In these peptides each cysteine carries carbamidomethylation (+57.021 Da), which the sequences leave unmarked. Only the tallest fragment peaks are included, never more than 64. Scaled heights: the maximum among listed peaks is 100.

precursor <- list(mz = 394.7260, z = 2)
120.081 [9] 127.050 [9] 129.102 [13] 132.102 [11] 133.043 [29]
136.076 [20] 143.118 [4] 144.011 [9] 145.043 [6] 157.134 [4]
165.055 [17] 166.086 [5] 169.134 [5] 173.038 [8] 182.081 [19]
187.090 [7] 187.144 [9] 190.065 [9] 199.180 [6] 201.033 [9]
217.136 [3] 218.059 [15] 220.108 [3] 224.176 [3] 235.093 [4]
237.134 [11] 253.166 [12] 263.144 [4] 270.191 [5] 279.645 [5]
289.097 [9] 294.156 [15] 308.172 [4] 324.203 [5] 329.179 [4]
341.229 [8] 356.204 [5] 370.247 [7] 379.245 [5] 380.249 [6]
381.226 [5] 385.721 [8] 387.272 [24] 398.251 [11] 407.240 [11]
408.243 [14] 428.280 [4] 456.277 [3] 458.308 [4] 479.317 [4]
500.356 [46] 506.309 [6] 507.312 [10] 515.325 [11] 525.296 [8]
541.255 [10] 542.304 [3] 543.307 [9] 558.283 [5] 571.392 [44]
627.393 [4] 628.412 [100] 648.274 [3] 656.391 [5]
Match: CGALRVL
Certainty: confident
Molecular formula: C33H61N11O9S | Calculated monoisotopic mass: 787.4374 Da | Backbone bonds with an ion: 6 of 6 | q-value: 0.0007 | From protein: Large ribosomal subunit protein eL15 (RPL15, P61313) | Residues: 110-116 | Protein's organism: Homo sapiens | Peptide ends: one end was not made by the enzyme | Residues the ladder does not order: none
Ion assignments: 132.102 y1 | 133.043 a1 | 190.065 a2 | 218.059 b2 | 270.191 internal-LR | 279.645 b5(2+) | 289.097 b3 | 329.179 b6(2+) | 341.229 internal-ALR | 370.247 y3-NH3 | 385.721 parent-H2O(2+) | 387.272 y3 | 398.251 internal-GALR | 500.356 y4 | 541.255 b5-NH3 | 558.283 b5 | 571.392 y5 | 628.412 y6

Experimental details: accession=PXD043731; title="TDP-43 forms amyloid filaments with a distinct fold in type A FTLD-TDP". Sample source (organism): Homo sapiens. Proteolytic enzyme: chymotrypsin. Setup: Orbitrap Eclipse, HCD.